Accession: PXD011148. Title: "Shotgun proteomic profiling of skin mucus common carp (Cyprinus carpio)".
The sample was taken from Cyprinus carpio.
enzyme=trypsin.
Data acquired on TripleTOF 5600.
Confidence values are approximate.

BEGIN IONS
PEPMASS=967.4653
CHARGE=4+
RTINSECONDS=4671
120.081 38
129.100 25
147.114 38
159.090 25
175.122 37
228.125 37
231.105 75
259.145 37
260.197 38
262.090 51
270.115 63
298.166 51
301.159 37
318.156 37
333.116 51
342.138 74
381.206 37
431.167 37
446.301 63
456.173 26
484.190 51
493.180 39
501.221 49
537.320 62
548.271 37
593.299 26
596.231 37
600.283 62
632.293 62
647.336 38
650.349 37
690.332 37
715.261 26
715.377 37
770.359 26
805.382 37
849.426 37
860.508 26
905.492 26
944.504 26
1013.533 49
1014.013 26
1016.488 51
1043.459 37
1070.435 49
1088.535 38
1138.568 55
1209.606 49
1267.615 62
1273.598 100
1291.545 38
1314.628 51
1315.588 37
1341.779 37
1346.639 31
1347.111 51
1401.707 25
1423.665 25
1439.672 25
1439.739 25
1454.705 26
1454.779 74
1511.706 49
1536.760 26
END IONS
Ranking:
  VAM[+15.9949]NSVINGSWGTEESVSDNPFKKGEAFEM[+15.9949]FSVIK: fairly high
Precursor mass error: +3.7 ppm | Explained intensity: 29% | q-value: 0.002 | Protein match: Uncharacterized protein lgals4 isoform X3 (lgals4, A0A9R0BDJ3) | Residues: 951-985 | Observed mass: 3865.832 Da | Residues the ladder does not order: V1-N8, G9-S10, G12-T13, S16-D19, N20-K23, G25-F31, S32-V33
What each peak is: [(120.081, "imm(F)"), (147.114, "y1"), (159.090, "imm(W)"), (260.197, "y2"), (446.301, "y4"), (501.221, "b5-H2O"), (600.283, "b6-H2O"), (944.504, "y16^2"), (1138.568, "y20^2"), (1209.606, "y11-CH4SO"), (1267.615, "y22^2"), (1273.598, "y11"), (1315.588, "b13-H2O"), (1346.639, "y24^2"), (1401.707, "y12"), (1439.672, "y25^2"), (1511.706, "y27^2")]